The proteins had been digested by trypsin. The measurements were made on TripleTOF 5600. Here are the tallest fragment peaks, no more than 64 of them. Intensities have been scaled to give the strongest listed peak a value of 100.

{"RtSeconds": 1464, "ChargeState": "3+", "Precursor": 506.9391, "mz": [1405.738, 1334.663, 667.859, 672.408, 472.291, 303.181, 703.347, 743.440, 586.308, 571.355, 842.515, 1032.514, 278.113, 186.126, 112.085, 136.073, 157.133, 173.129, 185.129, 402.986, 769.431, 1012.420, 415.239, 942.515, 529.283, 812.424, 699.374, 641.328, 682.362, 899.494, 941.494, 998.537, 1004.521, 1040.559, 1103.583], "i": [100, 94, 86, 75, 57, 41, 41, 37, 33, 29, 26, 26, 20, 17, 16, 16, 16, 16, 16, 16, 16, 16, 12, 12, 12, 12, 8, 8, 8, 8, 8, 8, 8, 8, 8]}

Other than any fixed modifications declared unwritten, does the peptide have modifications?
Negative.

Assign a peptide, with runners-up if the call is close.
{"IAYNVEAARVEQR": "firm, 99%"}

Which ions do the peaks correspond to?
157.133 [a2], 185.129 [b2], 303.181 [y2], 415.239 [y7++], 529.283 [y9++], 586.308 [y10++], 812.424 [y7-NH3], 941.494 [y8-NH3], 1040.559 [y9-NH3], 1334.663 [y11], 1405.738 [y12]